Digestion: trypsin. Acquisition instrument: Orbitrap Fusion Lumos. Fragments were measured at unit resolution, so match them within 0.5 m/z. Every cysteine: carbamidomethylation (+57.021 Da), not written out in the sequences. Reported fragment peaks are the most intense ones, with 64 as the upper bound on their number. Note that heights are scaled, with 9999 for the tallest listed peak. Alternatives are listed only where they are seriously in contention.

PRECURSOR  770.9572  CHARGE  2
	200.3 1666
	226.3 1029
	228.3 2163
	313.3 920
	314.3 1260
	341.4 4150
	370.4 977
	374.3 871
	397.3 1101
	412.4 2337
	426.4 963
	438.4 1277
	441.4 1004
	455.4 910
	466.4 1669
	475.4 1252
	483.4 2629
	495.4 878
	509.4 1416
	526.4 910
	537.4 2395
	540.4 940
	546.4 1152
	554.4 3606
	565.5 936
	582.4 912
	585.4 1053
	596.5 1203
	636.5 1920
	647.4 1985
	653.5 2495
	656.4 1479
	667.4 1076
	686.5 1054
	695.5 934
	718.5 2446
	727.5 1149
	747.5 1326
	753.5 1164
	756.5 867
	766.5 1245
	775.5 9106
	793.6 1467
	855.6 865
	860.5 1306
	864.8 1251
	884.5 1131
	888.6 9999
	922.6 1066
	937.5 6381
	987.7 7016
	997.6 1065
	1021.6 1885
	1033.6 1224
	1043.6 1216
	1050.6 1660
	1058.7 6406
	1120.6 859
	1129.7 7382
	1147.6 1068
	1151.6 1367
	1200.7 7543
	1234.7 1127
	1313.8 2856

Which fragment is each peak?
888.6 y(10) | 775.5 y(9) | 1200.7 y(14) | 1129.7 y(13) | 987.7 y(11) | 1058.7 y(12) | 341.4 b(3) | 554.4 b(6) | 1313.8 y(15) | 483.4 b(5) | 653.5 b(7) | 718.5 y(8) | 537.4 b(6)-NH3 | 412.4 b(4) | 228.3 b(2) | 647.4 y(7) | 636.5 b(7)-NH3 | 466.4 b(5)-NH3 | 200.3 a(2) | 475.4 y(5) | 766.5 b(8) | 546.4 y(6) | 565.5 y(13)²⁺ | 313.3 a(3) | 455.4 a(5) | 526.4 a(6) | 374.3 y(4)

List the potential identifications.
* NLLAAAVIGATATVAGK	very strong

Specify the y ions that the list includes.
y4, y5, y6, y7, y8, y9, y10, y11, y12, y13, y14 and y15.

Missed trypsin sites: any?
No.

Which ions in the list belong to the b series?
b2, b3, b4, b5, b6, b7 and b8.

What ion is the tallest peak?
The peak at m/z 888.6 is assigned to y(10), which represents the last 10 residues (IGATATVAGK), charge 1+.